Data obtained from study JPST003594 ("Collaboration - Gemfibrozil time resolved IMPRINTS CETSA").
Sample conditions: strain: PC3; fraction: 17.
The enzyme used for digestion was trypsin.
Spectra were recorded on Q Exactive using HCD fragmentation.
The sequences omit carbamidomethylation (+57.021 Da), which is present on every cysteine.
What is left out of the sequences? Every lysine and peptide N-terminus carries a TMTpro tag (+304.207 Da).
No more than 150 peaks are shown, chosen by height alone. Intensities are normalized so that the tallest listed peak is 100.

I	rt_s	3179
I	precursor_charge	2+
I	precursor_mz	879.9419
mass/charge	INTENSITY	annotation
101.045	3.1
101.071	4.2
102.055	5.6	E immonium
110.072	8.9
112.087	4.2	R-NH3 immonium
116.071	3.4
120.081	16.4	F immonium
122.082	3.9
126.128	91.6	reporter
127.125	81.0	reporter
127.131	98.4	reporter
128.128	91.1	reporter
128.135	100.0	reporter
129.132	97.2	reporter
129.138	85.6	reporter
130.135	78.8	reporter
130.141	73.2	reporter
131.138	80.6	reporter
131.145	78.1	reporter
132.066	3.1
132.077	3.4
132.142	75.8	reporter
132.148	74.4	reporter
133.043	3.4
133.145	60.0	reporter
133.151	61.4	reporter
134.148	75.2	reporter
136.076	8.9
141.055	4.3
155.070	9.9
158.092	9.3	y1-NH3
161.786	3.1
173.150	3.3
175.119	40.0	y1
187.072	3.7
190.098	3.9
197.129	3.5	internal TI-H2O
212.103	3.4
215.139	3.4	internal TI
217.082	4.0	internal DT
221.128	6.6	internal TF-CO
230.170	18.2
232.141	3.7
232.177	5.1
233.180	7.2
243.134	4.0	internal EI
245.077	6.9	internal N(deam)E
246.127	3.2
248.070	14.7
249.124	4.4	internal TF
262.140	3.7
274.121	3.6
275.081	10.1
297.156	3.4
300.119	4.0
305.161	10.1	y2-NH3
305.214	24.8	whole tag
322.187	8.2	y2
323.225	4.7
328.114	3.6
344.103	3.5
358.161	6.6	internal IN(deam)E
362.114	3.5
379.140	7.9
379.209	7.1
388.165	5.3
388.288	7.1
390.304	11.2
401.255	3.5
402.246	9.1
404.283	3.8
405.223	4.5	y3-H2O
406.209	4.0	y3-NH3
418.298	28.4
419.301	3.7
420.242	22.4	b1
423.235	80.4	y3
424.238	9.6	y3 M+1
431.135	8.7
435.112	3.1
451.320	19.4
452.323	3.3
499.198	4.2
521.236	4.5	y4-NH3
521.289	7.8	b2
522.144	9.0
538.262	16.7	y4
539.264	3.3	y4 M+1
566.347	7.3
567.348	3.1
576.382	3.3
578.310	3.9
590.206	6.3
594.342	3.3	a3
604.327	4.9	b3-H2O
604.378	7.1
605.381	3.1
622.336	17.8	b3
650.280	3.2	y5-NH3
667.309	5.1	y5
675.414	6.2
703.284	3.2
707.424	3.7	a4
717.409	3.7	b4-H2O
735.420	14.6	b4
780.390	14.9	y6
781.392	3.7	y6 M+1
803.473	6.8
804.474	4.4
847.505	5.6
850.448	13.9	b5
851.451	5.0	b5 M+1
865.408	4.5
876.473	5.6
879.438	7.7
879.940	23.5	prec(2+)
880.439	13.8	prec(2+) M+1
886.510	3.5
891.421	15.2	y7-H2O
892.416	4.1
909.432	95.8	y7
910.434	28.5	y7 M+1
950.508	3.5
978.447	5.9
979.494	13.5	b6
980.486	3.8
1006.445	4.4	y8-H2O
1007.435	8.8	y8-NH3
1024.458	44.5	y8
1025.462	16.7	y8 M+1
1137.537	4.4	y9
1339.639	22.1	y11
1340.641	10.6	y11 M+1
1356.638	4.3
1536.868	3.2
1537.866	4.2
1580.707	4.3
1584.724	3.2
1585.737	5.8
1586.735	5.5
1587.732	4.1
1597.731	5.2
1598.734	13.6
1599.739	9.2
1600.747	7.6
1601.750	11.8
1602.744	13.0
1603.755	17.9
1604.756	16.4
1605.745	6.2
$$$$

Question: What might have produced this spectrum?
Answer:
#1 DTTIN(deam)EIEDTFR | confident

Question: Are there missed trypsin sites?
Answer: None were missed.

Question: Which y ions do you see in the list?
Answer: y1, y2, y3, y4, y5, y6, y7, y8, y9 and y11.